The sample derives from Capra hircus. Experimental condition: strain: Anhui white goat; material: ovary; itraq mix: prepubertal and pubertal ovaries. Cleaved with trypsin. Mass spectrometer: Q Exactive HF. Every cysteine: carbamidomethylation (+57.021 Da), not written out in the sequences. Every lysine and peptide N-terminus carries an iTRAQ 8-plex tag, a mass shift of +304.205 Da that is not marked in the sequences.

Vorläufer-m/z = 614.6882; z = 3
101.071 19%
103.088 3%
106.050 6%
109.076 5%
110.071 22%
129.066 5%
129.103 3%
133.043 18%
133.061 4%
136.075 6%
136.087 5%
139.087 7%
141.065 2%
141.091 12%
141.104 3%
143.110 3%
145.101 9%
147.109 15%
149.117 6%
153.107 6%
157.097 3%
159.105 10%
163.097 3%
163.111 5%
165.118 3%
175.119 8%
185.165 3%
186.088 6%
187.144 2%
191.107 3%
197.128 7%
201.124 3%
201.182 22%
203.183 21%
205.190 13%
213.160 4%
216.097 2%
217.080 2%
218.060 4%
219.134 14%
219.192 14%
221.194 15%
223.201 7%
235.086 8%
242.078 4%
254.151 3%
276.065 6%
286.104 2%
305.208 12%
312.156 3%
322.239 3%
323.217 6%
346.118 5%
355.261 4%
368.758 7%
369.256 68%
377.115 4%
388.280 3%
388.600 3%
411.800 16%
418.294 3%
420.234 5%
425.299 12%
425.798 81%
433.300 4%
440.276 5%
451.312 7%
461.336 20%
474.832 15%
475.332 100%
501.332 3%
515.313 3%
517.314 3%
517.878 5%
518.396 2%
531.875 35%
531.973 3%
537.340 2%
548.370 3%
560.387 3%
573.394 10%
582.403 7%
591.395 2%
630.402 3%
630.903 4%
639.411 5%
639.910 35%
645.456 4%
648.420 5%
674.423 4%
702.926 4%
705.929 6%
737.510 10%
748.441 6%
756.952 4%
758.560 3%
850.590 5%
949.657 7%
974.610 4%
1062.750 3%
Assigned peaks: y1 = 106.050 | y2 = 219.134 | b1 = 737.510 | b1++ = 369.256 | b2 = 850.590 | b2++ = 425.798 | b3 = 949.657 | b3++ = 475.332 | b4 = 1062.750 | b4++ = 531.875 | b5++ = 582.403 | b6++ = 639.910 | b8++ = 748.441 | y2-H2O = 201.124 | b5-H2O++ = 573.394 | b6-H2O++ = 630.903 | internal IV-CO = 185.165 | internal GQ = 186.088 | internal IV = 213.160 | internal TD = 217.080 | internal CG = 218.060 | internal DC = 276.065 | internal CGQ = 346.118 | Imm-Q = 101.071 | Imm-C(cam) = 133.043
Candidate: KIVITDCGQLS (prob. 0.99)
Precursor error: -6.2 ppm
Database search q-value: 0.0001
From protein: Peptidyl-prolyl cis-trans isomerase (PPIF, A0A452DKJ7)
Location: 198-208
Neutral mass: 1841.043 Da
Residues the ladder does not order: C7-G8